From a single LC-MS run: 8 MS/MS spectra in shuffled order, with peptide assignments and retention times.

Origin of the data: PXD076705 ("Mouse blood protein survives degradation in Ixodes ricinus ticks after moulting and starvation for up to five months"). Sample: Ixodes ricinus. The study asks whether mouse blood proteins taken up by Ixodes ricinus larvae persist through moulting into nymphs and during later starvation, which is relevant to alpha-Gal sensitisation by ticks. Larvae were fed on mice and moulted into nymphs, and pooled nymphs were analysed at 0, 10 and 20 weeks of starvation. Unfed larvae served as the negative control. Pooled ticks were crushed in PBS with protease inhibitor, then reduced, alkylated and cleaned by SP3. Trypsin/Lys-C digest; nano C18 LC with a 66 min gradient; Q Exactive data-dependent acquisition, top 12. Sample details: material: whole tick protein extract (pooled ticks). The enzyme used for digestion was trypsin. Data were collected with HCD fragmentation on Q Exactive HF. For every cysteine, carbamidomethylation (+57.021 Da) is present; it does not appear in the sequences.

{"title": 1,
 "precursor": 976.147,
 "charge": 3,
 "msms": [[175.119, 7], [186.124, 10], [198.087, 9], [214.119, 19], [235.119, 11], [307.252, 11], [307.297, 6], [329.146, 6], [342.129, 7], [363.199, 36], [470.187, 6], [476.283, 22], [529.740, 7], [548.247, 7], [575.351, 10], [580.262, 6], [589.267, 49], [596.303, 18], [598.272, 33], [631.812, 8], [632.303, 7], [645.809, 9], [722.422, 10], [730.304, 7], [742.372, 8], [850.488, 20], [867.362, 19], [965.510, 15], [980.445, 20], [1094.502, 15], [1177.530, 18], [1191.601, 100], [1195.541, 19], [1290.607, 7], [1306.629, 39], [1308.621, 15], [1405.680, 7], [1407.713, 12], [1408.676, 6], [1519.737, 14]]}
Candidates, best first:
* HPPTDFGDLNTLVNVDPEDQFVISTR - 99%
Fragment assignments: y1 = 175.119, int VN-CO = 186.124, int VN = 214.119, b2 = 235.119, int NVD = 329.146, int DPE = 342.129, y3 = 363.199, int PEDQ = 470.187, y4 = 476.283, b5 = 548.247, y5 = 575.351, b11-H2O^2 = 589.267, y10^2 = 596.303, b11^2 = 598.272, b12-H2O^2 = 645.809, y6 = 722.422, y7 = 850.488, b8 = 867.362, y8 = 965.510, b9 = 980.445, b10 = 1094.502, b11-H2O = 1177.530, y10 = 1191.601, b11 = 1195.541, b12-H2O = 1290.607, y11 = 1306.629, b12 = 1308.621, y12 = 1405.680, y13 = 1519.737
Recorded at 59.9 min

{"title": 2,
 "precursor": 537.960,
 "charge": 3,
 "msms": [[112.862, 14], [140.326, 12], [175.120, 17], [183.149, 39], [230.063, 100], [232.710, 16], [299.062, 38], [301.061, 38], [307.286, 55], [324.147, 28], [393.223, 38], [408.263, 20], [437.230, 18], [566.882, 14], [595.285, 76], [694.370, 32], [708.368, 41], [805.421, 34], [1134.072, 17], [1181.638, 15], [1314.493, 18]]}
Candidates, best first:
* WHIVTGLPISDFAR - 99%
Fragment assignments: y1 = 175.120, b2 = 324.147, y3 = 393.223, b3 = 437.230, y5 = 595.285, b6 = 694.370, y6 = 708.368, y7 = 805.421
Recorded at 52.3 min

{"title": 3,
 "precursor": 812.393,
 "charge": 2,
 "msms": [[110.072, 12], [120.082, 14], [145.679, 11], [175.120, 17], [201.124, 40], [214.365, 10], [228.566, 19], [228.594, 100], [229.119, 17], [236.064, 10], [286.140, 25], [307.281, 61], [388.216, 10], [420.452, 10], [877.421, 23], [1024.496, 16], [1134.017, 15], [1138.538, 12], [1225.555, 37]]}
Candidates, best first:
* DIGLSNFNSEQIMR - 99%
Fragment assignments: imm(F) = 120.082, y1 = 175.120, a2 = 201.124, b2 = 229.119, b3 = 286.140, y7 = 877.421, y8 = 1024.496, y9 = 1138.538, y10 = 1225.555
Recorded at 51.6 min

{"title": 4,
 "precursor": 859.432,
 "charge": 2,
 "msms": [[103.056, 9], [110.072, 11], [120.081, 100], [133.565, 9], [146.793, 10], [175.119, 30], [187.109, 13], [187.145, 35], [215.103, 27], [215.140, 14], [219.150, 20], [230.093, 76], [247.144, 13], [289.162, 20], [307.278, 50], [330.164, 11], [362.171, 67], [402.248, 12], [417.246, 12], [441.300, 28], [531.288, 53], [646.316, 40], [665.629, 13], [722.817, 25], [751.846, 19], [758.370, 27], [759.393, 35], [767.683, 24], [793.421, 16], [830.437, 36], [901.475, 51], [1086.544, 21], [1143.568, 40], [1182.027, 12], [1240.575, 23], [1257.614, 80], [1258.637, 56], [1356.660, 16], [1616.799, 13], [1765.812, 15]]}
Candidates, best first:
* VDFVNGGQAAIDEINR - 99%
Fragment assignments: imm(F) = 120.081, y1 = 175.119, a2 = 187.109, b2 = 215.103, int FV-CO = 219.150, int FV = 247.144, y2 = 289.162, b3 = 362.171, y3 = 402.248, y4 = 531.288, y5 = 646.316, y6 = 759.393, y7 = 830.437, y8 = 901.475, y10 = 1086.544, y11 = 1143.568, y12-NH3 = 1240.575, y12 = 1257.614
Recorded at 48.0 min

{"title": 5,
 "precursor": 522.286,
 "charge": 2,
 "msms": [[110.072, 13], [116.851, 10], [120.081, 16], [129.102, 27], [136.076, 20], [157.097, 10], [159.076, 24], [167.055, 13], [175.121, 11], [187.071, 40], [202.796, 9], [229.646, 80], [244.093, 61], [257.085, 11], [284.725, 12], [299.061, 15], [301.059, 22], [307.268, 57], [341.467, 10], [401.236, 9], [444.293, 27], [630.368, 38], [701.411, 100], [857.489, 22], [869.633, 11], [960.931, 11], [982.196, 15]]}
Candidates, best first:
* DAGVAWVVAR - 99%
Fragment assignments: int GV-CO = 129.102, int GV = 157.097, a2 = 159.076, y1 = 175.121, b2 = 187.071, b3 = 244.093, y4 = 444.293, y5 = 630.368, y6 = 701.411, y8 = 857.489
Recorded at 44.6 min

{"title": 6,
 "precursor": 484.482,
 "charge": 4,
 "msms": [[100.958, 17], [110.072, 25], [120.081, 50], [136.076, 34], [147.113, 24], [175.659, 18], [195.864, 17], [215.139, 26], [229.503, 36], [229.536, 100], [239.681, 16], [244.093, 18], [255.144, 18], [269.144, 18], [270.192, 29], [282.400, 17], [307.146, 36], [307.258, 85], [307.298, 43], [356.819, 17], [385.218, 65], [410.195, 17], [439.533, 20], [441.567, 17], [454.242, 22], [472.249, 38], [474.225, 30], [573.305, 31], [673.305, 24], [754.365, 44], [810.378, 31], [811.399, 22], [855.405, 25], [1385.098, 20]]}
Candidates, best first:
* RLDSTNATEHGGELFCK - 99%
Fragment assignments: imm(H) = 110.072, imm(F) = 120.081, y1 = 147.113, int GGE = 244.093, b2 = 270.192, y2 = 307.146, b3 = 385.218, b4-H2O = 454.242, b4 = 472.249, y8^2 = 474.225, b5 = 573.305, y12-NH3^2 = 673.305, y7 = 810.378
Recorded at 31.6 min

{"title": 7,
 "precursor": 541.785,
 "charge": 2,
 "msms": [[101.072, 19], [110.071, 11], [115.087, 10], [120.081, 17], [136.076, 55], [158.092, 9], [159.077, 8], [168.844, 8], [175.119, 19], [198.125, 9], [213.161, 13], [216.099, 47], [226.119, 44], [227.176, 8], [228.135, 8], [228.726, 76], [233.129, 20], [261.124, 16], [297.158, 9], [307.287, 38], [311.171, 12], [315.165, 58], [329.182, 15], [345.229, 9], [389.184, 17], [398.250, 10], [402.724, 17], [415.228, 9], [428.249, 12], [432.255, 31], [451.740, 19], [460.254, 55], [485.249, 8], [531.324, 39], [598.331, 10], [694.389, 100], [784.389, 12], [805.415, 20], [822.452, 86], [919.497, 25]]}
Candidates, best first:
* YPQYVSGIR - 99%
Fragment assignments: imm(Q) = 101.072, imm(Y) = 136.076, y1-NH3 = 158.092, y1 = 175.119, int PQ-CO = 198.125, int PQ = 226.119, a2 = 233.129, b2 = 261.124, y3 = 345.229, b3 = 389.184, y7-H2O^2 = 402.724, y4-NH3 = 415.228, y4 = 432.255, y8-NH3^2 = 451.740, y8^2 = 460.254, y5 = 531.324, y6 = 694.389, y7-NH3 = 805.415, y7 = 822.452, y8 = 919.497
Recorded at 36.1 min

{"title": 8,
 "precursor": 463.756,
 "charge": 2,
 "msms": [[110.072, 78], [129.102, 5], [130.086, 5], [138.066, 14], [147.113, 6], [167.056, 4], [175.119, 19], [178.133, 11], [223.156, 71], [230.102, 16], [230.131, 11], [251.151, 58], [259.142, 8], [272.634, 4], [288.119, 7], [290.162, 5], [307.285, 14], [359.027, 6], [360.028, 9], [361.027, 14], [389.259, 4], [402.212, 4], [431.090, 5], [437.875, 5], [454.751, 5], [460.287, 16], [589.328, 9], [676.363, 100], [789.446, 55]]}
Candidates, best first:
* HLSEALTR - 99%
Fragment assignments: imm(H) = 110.072, y1 = 175.119, a2 = 223.156, b2 = 251.151, y2-NH3 = 259.142, int SEA = 288.119, prec-H2O^2 = 454.751, y4 = 460.287, y5 = 589.328, y6 = 676.363, y7 = 789.446
Recorded at 23.5 min